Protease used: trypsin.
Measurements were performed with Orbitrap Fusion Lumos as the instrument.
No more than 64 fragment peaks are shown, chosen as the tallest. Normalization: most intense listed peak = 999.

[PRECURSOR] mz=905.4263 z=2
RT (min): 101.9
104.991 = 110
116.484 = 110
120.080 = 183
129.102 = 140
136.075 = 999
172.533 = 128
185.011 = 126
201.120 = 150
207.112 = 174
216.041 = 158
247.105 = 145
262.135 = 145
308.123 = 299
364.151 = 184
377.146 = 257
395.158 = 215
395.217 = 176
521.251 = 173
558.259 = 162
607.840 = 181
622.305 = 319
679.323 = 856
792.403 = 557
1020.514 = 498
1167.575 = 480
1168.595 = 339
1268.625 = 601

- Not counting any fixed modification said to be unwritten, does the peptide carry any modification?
  No, there is none to report.

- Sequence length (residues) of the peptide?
  Residue count: 17.

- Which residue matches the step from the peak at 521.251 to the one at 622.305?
  Taking the difference yields 101.054, in agreement with threonine (T), residue mass 101.048.

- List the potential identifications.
  SGYSFTFDIIGTSTADK
Probability correct: 99%

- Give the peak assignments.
  Imm-Y 136.075 | y7 679.323 | y12 1268.625 | y8 792.403 | y10 1020.514 | y11 1167.575 | y6 622.305 | b3 308.123 | b4-H2O 377.146 | b4 395.158 | internal-TFD 364.151 | Imm-F 120.080 | y5 521.251 | y2 262.135 | y1-H2O 129.102

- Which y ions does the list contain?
  y2, y5, y6, y7, y8, y10, y11 and y12.

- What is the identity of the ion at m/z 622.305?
  The signal at m/z 622.305 is annotated y6: the last 6 residues (TSTADK), charge 1+.

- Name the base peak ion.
  At m/z 136.075 the ion is Imm-Y, which denotes the immonium ion of tyrosine.